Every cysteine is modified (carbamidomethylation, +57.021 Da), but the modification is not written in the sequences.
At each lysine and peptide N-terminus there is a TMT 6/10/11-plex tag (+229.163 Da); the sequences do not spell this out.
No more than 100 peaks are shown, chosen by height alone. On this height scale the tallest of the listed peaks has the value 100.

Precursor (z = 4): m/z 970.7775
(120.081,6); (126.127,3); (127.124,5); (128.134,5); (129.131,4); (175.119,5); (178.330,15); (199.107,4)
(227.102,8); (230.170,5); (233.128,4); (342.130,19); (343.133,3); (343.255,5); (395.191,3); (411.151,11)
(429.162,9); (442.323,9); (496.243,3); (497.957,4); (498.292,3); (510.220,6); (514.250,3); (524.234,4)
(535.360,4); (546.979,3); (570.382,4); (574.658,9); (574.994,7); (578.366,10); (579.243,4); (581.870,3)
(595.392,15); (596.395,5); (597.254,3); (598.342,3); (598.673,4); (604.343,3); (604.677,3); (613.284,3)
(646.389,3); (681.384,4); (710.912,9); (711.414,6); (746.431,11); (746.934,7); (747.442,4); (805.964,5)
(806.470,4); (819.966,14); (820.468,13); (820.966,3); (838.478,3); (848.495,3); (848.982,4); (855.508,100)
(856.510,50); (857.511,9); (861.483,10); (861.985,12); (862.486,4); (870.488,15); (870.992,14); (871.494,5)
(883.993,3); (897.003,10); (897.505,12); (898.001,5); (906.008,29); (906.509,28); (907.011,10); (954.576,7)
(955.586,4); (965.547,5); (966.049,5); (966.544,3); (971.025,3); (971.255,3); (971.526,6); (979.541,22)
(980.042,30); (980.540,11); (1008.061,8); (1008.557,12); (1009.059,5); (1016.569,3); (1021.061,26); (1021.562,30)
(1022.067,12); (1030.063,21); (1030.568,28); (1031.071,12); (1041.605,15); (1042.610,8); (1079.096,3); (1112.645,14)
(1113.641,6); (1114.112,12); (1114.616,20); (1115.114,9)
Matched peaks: y1 +R 175.119 | y5 595.392 | y7 +PY 855.508 | y8 +V 954.576 | y9 +S 1041.605 | y10 +A 1112.645 | b1 +L 343.255 | b2 +V 442.323 | b6++ 581.870 | b7++ +E 646.389 | b8++ +E 710.912 | b9++ +A 746.431 | b9+++ 497.957 | b10++ +F 819.966 | b10+++ 546.979 | b11++ +T 870.488 | b12++ +A 906.008 | b12+++ 604.343 | b13++ +F 979.541 | b14++ +T 1030.063 | b16++ +PA 1114.112 | y5-NH3 578.366 | y7-NH3 838.478 | b11-H2O++ 861.483 | b12-H2O++ 897.003 | b14-H2O++ 1021.061 | int(TP) 199.107 | int(PE) 227.102 | int(PED) 342.130 | int(PAPE) 395.191 | int(PEDS) 429.162 | int(PAPED) 510.220 | int(PAPEDS) 597.254 | int(PEDSLA) 613.284 | immonium F 120.081 | intact tag 230.170 | reporter ion 126.127 | reporter ion 127.124 | reporter ion 128.134 | reporter ion 129.131 | int(PED) 13C 343.133 | b9+++ 13C 498.292 | y5 13C 596.395 | b12+++ 13C 604.677 | b8++ 13C 711.414 | b9++ 13C 746.934 | b9++ 13C2 747.442 | b10++ 13C 820.468 | b10++ 13C2 820.966 | y7 13C 856.510 | y7 13C2 857.511 | b11-H2O++ 13C 861.985 | b11-H2O++ 13C2 862.486 | b11++ 13C 870.992 | b11++ 13C2 871.494 | b12-H2O++ 13C 897.505 | b12-H2O++ 13C2 898.001 | b12++ 13C 906.509 | b12++ 13C2 907.011 | y8 13C 955.586 | b13++ 13C 980.042 | b13++ 13C2 980.540 | b14-H2O++ 13C 1021.562 | b14-H2O++ 13C2 1022.067 | b14++ 13C 1030.568 | b14++ 13C2 1031.071 | y9 13C 1042.610 | y10 13C 1113.641 | b16++ 13C 1114.616 | b16++ 13C2 1115.114
Peptide: LVPKHEEEAFTAFTPAPEDSLASVPYPPLLR (prob. 99%)
Mods: only the fixed ones
Calculated mass: 3879.0864 Da
Error: -1.4 ppm
Explained intensity: 84%
Cleavages seen: 18 of 30
Precursor neutral mass: 3879.081 Da
Order taken from the database: P3-E6, P15-A16, P17-L21, P25-Y26, P27-L30

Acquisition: The material is from Homo sapiens. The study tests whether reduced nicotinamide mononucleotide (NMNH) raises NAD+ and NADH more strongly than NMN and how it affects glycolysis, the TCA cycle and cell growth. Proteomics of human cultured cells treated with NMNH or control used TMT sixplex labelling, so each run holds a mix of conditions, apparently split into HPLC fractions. Conditions of this sample: material: cultured cells. Protease used: trypsin. Fragment spectra were generated by HCD and measured on Orbitrap Fusion Lumos.